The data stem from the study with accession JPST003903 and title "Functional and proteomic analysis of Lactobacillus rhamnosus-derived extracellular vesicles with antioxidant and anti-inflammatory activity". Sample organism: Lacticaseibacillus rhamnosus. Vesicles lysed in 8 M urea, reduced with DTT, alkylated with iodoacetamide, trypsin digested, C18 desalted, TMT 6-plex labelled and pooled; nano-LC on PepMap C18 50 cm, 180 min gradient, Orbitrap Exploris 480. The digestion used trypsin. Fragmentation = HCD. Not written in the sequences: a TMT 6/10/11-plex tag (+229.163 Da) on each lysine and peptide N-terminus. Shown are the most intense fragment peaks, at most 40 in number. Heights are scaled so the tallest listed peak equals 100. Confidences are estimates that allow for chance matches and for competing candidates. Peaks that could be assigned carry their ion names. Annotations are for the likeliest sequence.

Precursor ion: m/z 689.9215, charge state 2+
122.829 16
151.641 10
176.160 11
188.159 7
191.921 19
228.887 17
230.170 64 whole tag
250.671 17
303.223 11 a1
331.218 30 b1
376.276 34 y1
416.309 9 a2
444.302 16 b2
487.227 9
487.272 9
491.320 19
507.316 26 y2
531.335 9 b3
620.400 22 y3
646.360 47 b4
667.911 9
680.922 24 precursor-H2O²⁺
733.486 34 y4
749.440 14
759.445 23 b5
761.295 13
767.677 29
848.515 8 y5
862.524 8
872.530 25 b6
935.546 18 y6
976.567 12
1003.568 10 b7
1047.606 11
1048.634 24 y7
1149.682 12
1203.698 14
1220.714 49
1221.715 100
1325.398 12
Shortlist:
1. TISDLLMK (0.99)
PTMs: only the fixed ones; Intensity explained: 51%; Bonds covered: 7 of 7; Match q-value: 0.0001; Organism: Lacticaseibacillus rhamnosus; Neutral mass: 1377.828 Da